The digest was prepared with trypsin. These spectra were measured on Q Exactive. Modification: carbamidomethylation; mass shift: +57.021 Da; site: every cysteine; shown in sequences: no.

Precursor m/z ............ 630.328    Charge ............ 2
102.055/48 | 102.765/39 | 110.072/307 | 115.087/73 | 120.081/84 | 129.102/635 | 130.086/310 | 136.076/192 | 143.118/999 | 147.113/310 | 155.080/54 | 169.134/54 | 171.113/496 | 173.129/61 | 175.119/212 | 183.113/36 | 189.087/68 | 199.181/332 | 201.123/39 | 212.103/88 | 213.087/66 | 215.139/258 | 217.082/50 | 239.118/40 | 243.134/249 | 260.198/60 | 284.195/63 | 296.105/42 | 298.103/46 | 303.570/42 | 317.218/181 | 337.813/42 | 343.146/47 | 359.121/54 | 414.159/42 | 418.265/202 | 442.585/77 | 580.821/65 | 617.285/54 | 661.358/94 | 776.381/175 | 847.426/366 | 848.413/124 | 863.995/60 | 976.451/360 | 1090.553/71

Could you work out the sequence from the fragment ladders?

Neutral mass 1258.641 Da (precursor m/z 630.328, 2+).

Take water plus a proton (19.018) as the start and read the y series from the C-terminus:
y1 147.113: +128.095 = K
y2 260.198: +113.085 = L/I
y3 317.218: +57.020 = G
y4 418.265: +101.047 = T
y6 661.358: +243.093 = a gap that could be D + Q, or E + N, or G + W
y7 776.381: +115.023 = D
y8 847.426: +71.045 = A
y9 976.451: +129.025 = E
Mass difference, last y ion to MH+: 283.20 = a gap (residues unknown)

In the b series, reading runs from the N-terminus and begins at a proton (1.007):
b2 171.113: +170.106 = a gap that could be A + V, or G + L/I
b3 284.195: +113.082 = L/I

That gives {170.106}LEAD{243.093}TGLK; these steps do not settle the rest. Leu and Ile weigh the same, so both are written L.

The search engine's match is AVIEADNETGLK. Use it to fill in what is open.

AV weighs 170.106, for the gap of 170.106.
NE weighs 243.086, for the gap of 243.093.
The whole peptide comes to 1258.640 Da, against 1258.641 measured.

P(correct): 99%
Peak assignments:
- immonium E, 102.055
- y(1)-H2O, 129.102
- y(1)-NH3, 130.086
- a(2), 143.118
- y(1), 147.113
- b(2), 171.113
- int(IE-CO), 215.139
- int(IE), 243.134
- y(2), 260.198
- b(3), 284.195
- y(3), 317.218
- int(DNE), 359.121
- y(4), 418.265
- y(6), 661.358
- y(7), 776.381
- y(8), 847.426
- y(9), 976.451